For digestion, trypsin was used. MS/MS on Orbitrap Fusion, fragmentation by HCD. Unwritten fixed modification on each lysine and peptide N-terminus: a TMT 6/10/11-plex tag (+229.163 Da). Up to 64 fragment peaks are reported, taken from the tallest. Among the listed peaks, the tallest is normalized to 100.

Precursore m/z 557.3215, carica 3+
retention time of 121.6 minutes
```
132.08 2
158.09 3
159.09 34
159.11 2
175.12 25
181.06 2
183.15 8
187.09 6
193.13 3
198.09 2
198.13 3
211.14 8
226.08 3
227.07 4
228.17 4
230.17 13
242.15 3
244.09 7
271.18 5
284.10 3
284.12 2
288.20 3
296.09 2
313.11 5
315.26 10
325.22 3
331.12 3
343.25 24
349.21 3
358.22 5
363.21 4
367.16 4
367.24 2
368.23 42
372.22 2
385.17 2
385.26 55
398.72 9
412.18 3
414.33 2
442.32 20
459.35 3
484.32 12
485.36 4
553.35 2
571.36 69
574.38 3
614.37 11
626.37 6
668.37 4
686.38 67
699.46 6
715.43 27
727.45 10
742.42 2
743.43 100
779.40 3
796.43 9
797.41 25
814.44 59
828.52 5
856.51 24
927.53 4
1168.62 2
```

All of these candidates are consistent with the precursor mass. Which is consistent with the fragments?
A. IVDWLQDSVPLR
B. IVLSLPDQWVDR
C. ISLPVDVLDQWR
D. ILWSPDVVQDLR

(A)
Totals of matched b and y ions: 13 for A, 3 for B, 2 for C and 3 for D.

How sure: high, 99%
Assigned peaks: y1-NH3 (158.09), W immonium (159.09), y1 (175.12), internal-PL-CO (183.15), y3++ (193.13), internal-PL (211.14), whole tag (230.17), internal-LQ (242.15), internal-QD (244.09), y2-NH3 (271.18), y2 (288.20), internal-QDS-H2O (313.11), a1 (315.26), internal-QDS (331.12), b1 (343.25), y3-H2O (367.24), y3-NH3 (368.23), y3 (385.26), y7-H2O++ (398.72), a2 (414.33), b2 (442.32), y4 (484.32), y5-H2O (553.35), y5 (571.36), y6-H2O (668.37), y6 (686.38), a4 (715.43), b4 (743.43), y7-H2O (796.43), y7-NH3 (797.41), y7 (814.44), a5 (828.52), b5 (856.51), y8 (927.53), b8-H2O (1168.62)